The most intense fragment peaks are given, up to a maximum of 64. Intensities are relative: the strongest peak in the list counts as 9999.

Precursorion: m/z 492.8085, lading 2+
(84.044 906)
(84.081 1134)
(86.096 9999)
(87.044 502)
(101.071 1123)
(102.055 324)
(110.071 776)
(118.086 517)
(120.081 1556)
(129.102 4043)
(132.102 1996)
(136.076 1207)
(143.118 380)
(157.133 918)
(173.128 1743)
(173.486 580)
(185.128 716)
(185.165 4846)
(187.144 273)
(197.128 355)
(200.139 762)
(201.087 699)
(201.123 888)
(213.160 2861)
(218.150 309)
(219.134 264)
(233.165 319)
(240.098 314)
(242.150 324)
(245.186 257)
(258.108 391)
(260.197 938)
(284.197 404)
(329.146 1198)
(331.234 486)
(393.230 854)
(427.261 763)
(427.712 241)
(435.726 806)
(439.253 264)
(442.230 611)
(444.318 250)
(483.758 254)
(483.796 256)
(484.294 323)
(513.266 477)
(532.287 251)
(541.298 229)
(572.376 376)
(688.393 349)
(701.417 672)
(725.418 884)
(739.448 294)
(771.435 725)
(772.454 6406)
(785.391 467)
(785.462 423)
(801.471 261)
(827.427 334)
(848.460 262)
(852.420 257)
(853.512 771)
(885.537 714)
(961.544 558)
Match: VIAEQLAKL
Estimated confidence: secure
PTMs: none
Error: +0.9 ppm
Cleavages seen: 8 of 8
Protein match: Conserved oligomeric Golgi complex subunit 5 (COG5, Q9UP83)
Organism: Homo sapiens
Fragment matches: 132.102 = y1; 260.197 = y2; 331.234 = y3; 444.318 = y4; 572.376 = y5; 701.417 = y6; 772.454 = y7; 885.537 = y8; 213.160 = b2; 284.197 = b3; 541.298 = b5; 725.418 = b7; 853.512 = b8; 427.261 = b8 2+; 185.165 = a2; 484.294 = parent-NH3 2+; 157.133 = internal IA-CO; 185.128 = internal IA; 200.139 = internal AK; 201.087 = internal AE; 240.098 = internal EQ-H2O; 242.150 = internal QL; 258.108 = internal EQ; 329.146 = internal AEQ; 442.230 = internal IAEQ; 84.044 = imm(E-H2O); 84.081 = imm(K-NH3); 86.096 = imm(L/I); 101.071 = imm(Q); 102.055 = imm(E)

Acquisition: The biological source of the sample is Homo sapiens. The sample: run type: fraction series; strain: SK-N-MC expressing HLA-A*02:01; material: cells; health: Ewing sarcoma; treatment: interferon gamma; dose: 100 IU/mL; time: 24 h; extract: HLA class I peptides (bb7.2 immunoprecipitation); fraction: 2. The spectra come from peptides that were not subjected to protease digestion. Fragmentation by HCD; spectra measured on Orbitrap Fusion.